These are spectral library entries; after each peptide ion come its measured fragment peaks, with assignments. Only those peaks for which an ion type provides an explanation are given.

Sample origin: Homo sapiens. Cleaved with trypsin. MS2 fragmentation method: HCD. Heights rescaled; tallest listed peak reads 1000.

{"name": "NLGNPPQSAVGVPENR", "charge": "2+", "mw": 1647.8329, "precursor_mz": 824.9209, "mass_to_charge": [200.139, 226.117, 228.133, 267.143, 285.154, 289.160, 323.169, 371.201, 382.171, 399.197, 410.203, 479.224, 481.240, 496.246, 498.224, 515.256, 577.299, 580.306, 614.322, 616.820, 617.312, 625.826, 671.345, 770.413, 791.358, 841.454, 928.485, 1056.540, 1117.550, 1135.590, 1153.596, 1250.644, 1364.688, 1421.697], "i": [130, 10, 141, 11, 49, 81, 44, 15, 10, 78, 17, 37, 13, 11, 12, 464, 47, 53, 32, 32, 12, 1000, 144, 74, 11, 57, 90, 31, 17, 30, 151, 351, 10, 31], "ion": ["a2", "int. PQ", "b2", "b3-H2O", "b3", "y2", "int. PPQ", "a4", "b4-NH3", "b4", "int. PPQS", "b5-NH3", "int. PPQSA", "b5", "y4-NH3", "y4", "y11++", "int. PPQSAV", "y5", "y12-H2O++", "y12-NH3++", "y12++", "y6", "y7", "b8-NH3", "y8", "y9", "y10", "b12-NH3", "y11-H2O", "y11", "y12", "y13", "y14"]}
How sure: very high, 99%

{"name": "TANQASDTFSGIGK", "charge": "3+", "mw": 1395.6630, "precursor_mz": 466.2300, "mass_to_charge": [120.081, 129.102, 145.097, 147.113, 155.081, 173.092, 203.065, 204.134, 243.108, 287.135, 304.675, 314.144, 346.192, 355.198, 374.240, 415.192, 447.221, 460.224, 461.272, 469.203, 486.230, 608.341, 670.273, 688.288, 709.392, 771.328, 772.316, 789.338, 806.404, 824.411, 893.437, 911.448, 964.472], "i": [601, 132, 338, 129, 54, 477, 76, 338, 234, 120, 99, 45, 45, 115, 372, 340, 80, 154, 1000, 101, 256, 636, 45, 144, 245, 126, 106, 135, 107, 262, 119, 162, 97], "ion": ["imm(F)", "y1-H2O", "a2", "y1", "b2-H2O", "b2", "int. SD", "y2", "int. NQ", "b3", "y6++", "int. ANQ", "y7-H2O++", "y7++", "y4", "b4", "y9-H2O++", "parent-H2O+++", "y5", "b5-NH3", "b5", "y6", "b7-H2O", "b7", "y7", "b8-H2O", "b8-NH3", "b8", "y8-H2O", "y8", "y9-H2O", "y9", "y10-H2O"]}
How sure: high, 90%